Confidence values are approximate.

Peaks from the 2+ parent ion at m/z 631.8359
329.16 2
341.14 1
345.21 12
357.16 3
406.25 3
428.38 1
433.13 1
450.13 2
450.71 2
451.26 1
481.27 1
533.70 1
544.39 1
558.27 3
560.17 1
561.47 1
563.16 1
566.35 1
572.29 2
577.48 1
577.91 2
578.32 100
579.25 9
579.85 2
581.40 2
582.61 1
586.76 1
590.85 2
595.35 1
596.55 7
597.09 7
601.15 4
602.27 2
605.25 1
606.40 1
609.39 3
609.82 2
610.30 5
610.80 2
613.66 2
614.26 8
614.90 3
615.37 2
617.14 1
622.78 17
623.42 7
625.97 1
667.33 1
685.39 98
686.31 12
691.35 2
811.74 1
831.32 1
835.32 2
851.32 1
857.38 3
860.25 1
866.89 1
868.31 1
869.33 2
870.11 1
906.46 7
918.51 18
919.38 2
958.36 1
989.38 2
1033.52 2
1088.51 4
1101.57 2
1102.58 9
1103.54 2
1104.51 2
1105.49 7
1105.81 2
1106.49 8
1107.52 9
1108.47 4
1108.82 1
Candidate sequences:
#1 [+304.2071]-TGDPAGDAVR [95%]
Modified residues: a TMTpro tag on the N-terminus | Theoretical neutral mass: 1261.6587 Da | Precursor mass error: -1.2 ppm | Matched intensity: 62% | Cleavages seen: 4 of 9 | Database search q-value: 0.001 | From protein: D-alanyl-D-alanine carboxypeptidase (KY5_4447, A0A291QDD7) | Position in protein: 283-292 | Neutral mass: 1261.657 Da
Marked peaks: 578.32 [b3]; 685.39 [y7]; 918.51 [b7]; 622.78 [prec-H2O^2]; 686.31 [y7 13C]; 345.21 [y3]; 579.25 [b3 13C]; 1088.51 [b9]; 857.38 [y9]; 406.25 [b1]; 919.38 [b7 13C]

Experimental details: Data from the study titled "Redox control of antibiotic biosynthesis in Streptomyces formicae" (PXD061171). Organism of origin: Streptomyces formicae. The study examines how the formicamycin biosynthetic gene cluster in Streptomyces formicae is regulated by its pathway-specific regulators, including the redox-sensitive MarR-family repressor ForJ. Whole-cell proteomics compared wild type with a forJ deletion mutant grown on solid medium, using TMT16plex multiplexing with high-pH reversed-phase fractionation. The sample: material: whole-cell biomass; medium: SFM agar; time: 5 days growth. Cleaved with trypsin. Peptides were fragmented with CID and the spectra were recorded on Orbitrap Eclipse. Fragments were measured at unit resolution, so match them within 0.5 m/z.